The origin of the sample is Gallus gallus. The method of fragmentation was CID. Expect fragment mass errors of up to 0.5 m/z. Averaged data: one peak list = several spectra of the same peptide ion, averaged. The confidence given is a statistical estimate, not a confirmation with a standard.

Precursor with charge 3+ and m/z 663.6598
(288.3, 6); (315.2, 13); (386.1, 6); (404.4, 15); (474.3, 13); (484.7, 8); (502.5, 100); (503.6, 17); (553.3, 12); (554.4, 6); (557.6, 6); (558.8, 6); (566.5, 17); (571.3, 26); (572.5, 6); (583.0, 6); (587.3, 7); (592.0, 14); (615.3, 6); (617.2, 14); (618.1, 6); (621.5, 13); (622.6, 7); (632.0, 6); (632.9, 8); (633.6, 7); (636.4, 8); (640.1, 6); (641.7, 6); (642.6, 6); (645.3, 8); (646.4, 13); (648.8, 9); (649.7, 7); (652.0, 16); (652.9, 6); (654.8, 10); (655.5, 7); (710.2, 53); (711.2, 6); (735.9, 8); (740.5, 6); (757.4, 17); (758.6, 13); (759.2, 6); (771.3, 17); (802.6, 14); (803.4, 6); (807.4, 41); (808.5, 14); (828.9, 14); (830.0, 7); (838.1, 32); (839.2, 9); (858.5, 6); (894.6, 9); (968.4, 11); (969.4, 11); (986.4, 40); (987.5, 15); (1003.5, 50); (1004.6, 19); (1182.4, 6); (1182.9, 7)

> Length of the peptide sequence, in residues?
Residues: 17.

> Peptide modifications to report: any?
Yes, as follows: oxidation on M13.

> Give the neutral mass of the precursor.
Neutral mass = 3 × (m/z − 1.00728) = 1987.958 Da.

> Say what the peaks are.
288.3: y2+, 474.3: y4+, 807.4: y6+, 404.4: y6++, 1003.5: y8+, 502.5: y8++, 566.5: y9++, 617.2: y10++, 710.2: y11++, 802.6: y13++, 838.1: y14++, 894.6: y15++, 315.2: b3+, 386.1: b4+, 571.3: b6+, 757.4: b7+, 858.5: b8+, 986.4: b9+, 592.0: b11++, 828.9: y14-H2O++, 553.3: b6-H2O+, 583.0: b11-H2O++, 808.5: y6+ isotope, 987.5: b9+ isotope, 1004.6: y8+ isotope

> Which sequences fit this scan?
NSIAGQWTQPVWM[Oxidation]GELR 0.99

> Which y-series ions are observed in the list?
y2, y4, y6, y8, y9, y10, y11, y13, y14 and y15.

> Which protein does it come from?
Vitellogenin-2 (VTG2, P02845), residues 774 to 790.

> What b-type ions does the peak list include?
b3, b4, b6, b7, b8, b9 and b11.

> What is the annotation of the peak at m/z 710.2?
The m/z 710.2 peak is y11++, meaning the last 11 residues (WTQPVWMGELR), charge 2+.